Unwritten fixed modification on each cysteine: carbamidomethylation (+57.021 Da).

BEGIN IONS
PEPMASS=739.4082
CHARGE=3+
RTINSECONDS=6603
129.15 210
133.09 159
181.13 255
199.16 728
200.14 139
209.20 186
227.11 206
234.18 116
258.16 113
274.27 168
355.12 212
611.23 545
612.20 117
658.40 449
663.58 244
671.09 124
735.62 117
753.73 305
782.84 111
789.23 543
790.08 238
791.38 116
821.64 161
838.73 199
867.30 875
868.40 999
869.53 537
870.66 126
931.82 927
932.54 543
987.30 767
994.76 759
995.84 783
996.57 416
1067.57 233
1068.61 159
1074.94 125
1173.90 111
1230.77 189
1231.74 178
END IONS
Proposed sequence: [+42.0106]-ALQEGVAFQYAKPLLAAEVR
Assignment confidence: 75%
Other candidates: something else, 25%
Observed mass: 2215.203 Da
Ion assignments:
y2: 274.27
y6: 658.40
y8: 868.40
y9: 996.57
y10: 1067.57
y11: 1230.77
y13++: 753.73
y14++: 789.23
y15++: 838.73
y16++: 867.30
y17++: 931.82
y18++: 995.84
b2: 227.11
b3: 355.12
b11++: 611.23
y12-H2O++: 671.09
a2: 199.16
y8 isotope: 869.53
y10 isotope: 1068.61
y11 isotope: 1231.74

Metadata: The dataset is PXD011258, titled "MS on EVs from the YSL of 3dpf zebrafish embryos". The sample under study is from Danio rerio. Embryos dissociated with collagenase I; exosomes isolated from supernatant by ultracentrifugation; GFP-trap enrichment; nanoLC C18 100 min gradient on Orbitrap Fusion, HCD with ion trap MS2. Experimental condition: material: extracellular vesicles. Cleavage enzyme: trypsin. The instrument in this experiment was LTQ Orbitrap; ions were fragmented by HCD. Fragment tolerance: 0.5 m/z.